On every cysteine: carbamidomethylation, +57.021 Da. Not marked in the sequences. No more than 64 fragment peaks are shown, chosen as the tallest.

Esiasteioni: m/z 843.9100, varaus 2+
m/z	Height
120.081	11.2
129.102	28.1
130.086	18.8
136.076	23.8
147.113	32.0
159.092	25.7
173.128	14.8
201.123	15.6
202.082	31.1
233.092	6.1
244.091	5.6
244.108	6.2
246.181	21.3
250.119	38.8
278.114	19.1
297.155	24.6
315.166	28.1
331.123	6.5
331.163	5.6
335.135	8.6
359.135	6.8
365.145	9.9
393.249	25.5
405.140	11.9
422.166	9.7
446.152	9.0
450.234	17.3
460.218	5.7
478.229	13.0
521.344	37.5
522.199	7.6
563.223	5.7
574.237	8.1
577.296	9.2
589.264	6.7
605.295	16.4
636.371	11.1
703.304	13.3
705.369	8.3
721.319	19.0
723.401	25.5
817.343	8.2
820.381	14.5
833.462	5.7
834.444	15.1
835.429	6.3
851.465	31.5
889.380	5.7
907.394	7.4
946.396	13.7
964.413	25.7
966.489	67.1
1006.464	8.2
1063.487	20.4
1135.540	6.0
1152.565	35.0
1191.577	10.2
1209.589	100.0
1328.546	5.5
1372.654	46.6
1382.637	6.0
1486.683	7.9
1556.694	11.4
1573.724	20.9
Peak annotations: y1 +K (147.113), y2 +V (246.181), y3 +F (393.249), y4 +K (521.344), y5 +D (636.371), y6 +S (723.401), y7 +Q (851.465), y8 +D (966.489), y9 +W (1152.565), y10 +G (1209.589), y10++ (605.295), y11 +Y (1372.654), y12 +N (1486.683), y13 +S (1573.724), b2 +IS (201.123), b3 +N (315.166), b4 +Y (478.229), b8 (964.413), y1-H2O (129.102), y1-NH3 (130.086), y9-NH3 (1135.540), y10-H2O (1191.577), y13-NH3 (1556.694), b3-H2O (297.155), b4-H2O (460.218), b8-H2O (946.396), a2 (173.128), a4 (450.234), int(SN) (202.082), int(DQ) (244.091), int(GW) (244.108), int(NY-CO) (250.119), int(NY) (278.114), int(DQS) (331.123), int(SDK) (331.163), int(NYG) (335.135), int(GWD) (359.135), int(SNY) (365.145), int(SNYG) (422.166), int(DQSD) (446.152), int(YGWD) (522.199), Imm-F (120.081), Imm-Y (136.076), Imm-W (159.092)
Proposed peptides:
1) ISNYGWDQSDKFVK - 0.99
Modifications: none
Precursor error: +0.3 ppm
Explained intensity: 83%
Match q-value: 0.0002

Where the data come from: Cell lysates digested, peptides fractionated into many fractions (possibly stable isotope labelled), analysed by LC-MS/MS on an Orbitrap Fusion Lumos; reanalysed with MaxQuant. Recorded for this sample: material: cells. enzyme=trypsin. The data come from Orbitrap Fusion Lumos.